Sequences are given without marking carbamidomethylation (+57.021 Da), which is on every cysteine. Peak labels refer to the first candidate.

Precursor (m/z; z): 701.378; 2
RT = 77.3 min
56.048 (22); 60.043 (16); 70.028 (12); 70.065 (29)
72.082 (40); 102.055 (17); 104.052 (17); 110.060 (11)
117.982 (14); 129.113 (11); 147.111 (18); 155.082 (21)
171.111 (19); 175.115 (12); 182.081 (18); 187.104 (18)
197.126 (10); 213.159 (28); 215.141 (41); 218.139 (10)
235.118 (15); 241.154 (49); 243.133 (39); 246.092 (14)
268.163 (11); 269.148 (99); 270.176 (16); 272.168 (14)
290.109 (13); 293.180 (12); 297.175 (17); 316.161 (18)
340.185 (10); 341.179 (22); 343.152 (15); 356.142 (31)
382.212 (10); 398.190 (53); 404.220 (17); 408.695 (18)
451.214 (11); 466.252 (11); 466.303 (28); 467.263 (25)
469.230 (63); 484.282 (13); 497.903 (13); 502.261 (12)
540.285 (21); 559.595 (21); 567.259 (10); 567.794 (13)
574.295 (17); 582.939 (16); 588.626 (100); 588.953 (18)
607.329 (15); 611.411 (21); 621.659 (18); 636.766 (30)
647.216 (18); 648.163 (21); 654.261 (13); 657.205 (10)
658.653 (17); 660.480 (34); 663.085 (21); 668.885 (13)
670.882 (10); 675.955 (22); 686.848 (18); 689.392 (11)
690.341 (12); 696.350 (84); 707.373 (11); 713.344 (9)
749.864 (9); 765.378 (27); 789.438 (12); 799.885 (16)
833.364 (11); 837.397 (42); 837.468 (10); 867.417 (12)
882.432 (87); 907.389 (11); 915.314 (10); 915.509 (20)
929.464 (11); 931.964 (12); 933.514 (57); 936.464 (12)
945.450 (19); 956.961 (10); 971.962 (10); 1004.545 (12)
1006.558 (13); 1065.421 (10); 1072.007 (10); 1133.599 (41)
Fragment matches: 404.220 -> y3 +TQR | 689.392 -> y6 +ATL | 933.514 -> y8 +PF | 467.263 -> y8++ | 1004.545 -> y9 +A | 1133.599 -> y10 +E | 269.148 -> b2 +[Delta:H(2)C(2)]-IE | 398.190 -> b3 +E | 469.230 -> b4 +A | 713.344 -> b6 +PF | 915.509 -> y8-H2O | 451.214 -> b4-H2O | 867.417 -> b8-H2O | 241.154 -> a2 | 70.065 -> P immonium | 102.055 -> E immonium | 129.113 -> R immonium
Top hit: [Delta:H(2)C(2)]-IEEAPFATLTQR
Probability correct: 0.30

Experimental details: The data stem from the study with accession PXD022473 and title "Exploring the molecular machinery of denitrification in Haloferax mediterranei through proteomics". Sample from Haloferax mediterranei ATCC 33500. Sample conditions: strain: R-4 (ATCC 33500); material: membrane fraction (detergent micelles); genotype: wild type; treatment: anaerobic with 50 mM nitrate (denitrifying); time: 6 days anaerobic incubation; medium: 20% salt water with 0.5% yeast extract; extract: Triton X-100 solubilised membrane proteins; method: reversed-phase peptide LC, positive ESI QTOF, Auto MS/MS. Proteins were proteolysed with trypsin. For these spectra the fragmentation method was CID.